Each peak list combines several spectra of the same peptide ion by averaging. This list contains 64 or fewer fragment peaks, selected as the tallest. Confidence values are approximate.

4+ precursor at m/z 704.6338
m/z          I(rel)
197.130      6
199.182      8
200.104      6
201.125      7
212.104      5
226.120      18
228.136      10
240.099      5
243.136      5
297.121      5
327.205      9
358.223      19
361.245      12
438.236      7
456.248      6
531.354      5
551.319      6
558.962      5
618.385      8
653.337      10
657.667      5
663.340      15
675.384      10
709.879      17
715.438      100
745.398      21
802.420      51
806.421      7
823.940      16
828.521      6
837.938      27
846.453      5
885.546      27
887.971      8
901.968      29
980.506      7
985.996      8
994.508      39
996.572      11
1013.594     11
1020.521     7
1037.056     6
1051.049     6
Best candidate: RLLYEMVDREIANAQQGLPSGITLK (prob. 99%)
Mods: none; Intensity explained: 78%; Backbone bonds with an ion: 15 of 24; From protein: Polyphosphate kinase (ppk, P0A7B1); Position in protein: 512-536; Residues whose order the peaks leave open: R1-E5, V7-D8, R9-E10, G21-I22, T23-K25
Ions assigned: y3 (361.245), y5 (531.354), y6 (618.385), y7 (715.438), y7++ (358.223), y8 (828.521), y9 (885.546), y10 (1013.594), b5 (675.384), b6 (806.421), b8 (1020.521), b10++ (653.337), b11++ (709.879), b12++ (745.398), b13++ (802.420), b14++ (837.938), b14+++ (558.962), b15++ (901.968), b17++ (994.508), b17+++ (663.340), b18++ (1051.049), y10-NH3 (996.572), b17-NH3++ (985.996), int. AQ (200.104), int. EI (243.136), int. PSGIT (456.248)

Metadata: The sample was taken from Escherichia coli. Fragmentation method: HCD.